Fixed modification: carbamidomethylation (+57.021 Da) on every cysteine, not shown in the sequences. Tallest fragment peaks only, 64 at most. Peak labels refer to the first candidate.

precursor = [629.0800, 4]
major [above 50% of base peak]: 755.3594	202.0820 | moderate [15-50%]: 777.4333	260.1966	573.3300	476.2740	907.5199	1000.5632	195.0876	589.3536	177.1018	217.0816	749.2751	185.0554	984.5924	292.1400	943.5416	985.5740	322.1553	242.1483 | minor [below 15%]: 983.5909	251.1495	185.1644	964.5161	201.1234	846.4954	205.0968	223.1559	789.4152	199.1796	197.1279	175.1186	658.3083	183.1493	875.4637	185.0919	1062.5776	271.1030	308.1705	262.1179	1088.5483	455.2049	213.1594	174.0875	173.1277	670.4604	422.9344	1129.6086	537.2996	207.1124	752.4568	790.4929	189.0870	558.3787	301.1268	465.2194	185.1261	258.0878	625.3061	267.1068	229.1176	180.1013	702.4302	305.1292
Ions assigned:
260.1966 y2+
476.2740 y4+
589.3536 y5+
702.4302 y6+
846.4954 y8+
943.5416 y9+
1000.5632 y10+
1129.6086 y11+
202.0820 b2+
789.4152 b23+++
185.0554 b2-NH3+
174.0875 a2+
292.1400 internal-PGH
308.1705 internal-LGH
455.2049 internal-PGHY
625.3061 internal-PGHYLG
Top hit: SNPGHYLGHLIGHEGPGSLLSELK via the M+1 peak
Probability: 0.90
Molecular formula: C112H174N32O34 | Explained intensity: 32% | Bond coverage: 10 of 23 | Protein: Insulin-degrading enzyme (IDE, P14735) | Protein positions: 328-351 | Precursor neutral mass: 2512.291 Da (M+1 peak)

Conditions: Sample source (organism): Homo sapiens. Proteins were proteolysed with trypsin. Precursor fragmentation: HCD.